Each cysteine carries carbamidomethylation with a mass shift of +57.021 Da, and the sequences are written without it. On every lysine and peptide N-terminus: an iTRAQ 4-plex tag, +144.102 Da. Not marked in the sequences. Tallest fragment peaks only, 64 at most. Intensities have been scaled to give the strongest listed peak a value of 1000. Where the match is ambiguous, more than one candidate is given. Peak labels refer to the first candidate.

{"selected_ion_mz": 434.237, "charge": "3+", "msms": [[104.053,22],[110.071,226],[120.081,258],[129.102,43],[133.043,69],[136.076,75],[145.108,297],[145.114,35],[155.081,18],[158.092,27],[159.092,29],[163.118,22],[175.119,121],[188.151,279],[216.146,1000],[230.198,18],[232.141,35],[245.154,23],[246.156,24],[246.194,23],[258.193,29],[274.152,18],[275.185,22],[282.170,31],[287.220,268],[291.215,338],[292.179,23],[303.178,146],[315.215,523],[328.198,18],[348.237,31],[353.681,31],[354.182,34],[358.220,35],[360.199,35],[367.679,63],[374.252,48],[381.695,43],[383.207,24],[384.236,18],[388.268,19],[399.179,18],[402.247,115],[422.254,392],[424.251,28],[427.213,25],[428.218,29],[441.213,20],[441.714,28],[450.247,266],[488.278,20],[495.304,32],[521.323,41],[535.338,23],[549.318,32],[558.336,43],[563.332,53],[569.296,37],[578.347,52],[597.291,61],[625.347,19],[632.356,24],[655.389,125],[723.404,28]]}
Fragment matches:
ion	m/z
Imm-M	104.05
Imm-F	120.08
Imm-C(cam)	133.04
tag ion	145.11
b1+	232.14
a2+	275.19
y1+	291.22
b2+	303.18
y2+	422.25
b3+	450.25
y3+	521.32
a4+	535.34
b4+	563.33
y4+	578.35
Sequence: SAFLCGVMK, probability 0.99
Modified residues: only the fixed ones; Formula: C52[13C]6H97N13[15N]2O14S2; Backbone bonds with an ion: 8 of 8; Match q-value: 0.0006; Stretches of unproven order: none

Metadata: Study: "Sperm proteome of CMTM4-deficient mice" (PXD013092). This one is from Mus musculus. Conditions of this sample: material: sperm; itraq mix: Cmtm4 knockout and wild type. The digesting enzyme was trypsin. Measured on Q Exactive.